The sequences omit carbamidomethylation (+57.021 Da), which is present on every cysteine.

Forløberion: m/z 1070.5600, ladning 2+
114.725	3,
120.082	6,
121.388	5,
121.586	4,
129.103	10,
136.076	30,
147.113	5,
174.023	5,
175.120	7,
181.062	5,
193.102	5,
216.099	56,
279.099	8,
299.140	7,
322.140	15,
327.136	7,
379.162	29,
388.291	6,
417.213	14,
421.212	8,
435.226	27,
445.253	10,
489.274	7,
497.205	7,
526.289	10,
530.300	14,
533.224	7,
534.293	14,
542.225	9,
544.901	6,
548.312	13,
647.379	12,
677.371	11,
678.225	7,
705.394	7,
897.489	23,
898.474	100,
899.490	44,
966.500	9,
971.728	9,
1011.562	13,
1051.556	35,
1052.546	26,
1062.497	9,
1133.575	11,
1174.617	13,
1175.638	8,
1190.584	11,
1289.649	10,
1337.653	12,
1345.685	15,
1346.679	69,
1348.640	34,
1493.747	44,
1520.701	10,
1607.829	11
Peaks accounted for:
Imm-F 120.082
Imm-Y 136.076
y1 175.120
int SYA 322.140
b4 421.212
int SYAL 435.226
y4 445.253
b5 534.293
b6 647.379
y8 898.474
b9 966.500
y9 1011.562
y10 1174.617
y11 1289.649
y12 1346.679
y13 1493.747
Putative peptide: VSYALLFGDYLPQN[Deamidated]IQAAR (prob. 0.50); alternatively VSYALLFGDYLPQ[Deamidated]NIQAAR (prob. 0.45)
Same sequence; the site is what is uncertain.
Protein: Protein sel-1 homolog 1 (SEL1L, Q9UBV2)
Measured neutral mass: 2139.105 Da

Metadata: Organism(s): Homo sapiens. Proteolysis was carried out with trypsin. The fragmentation method was HCD.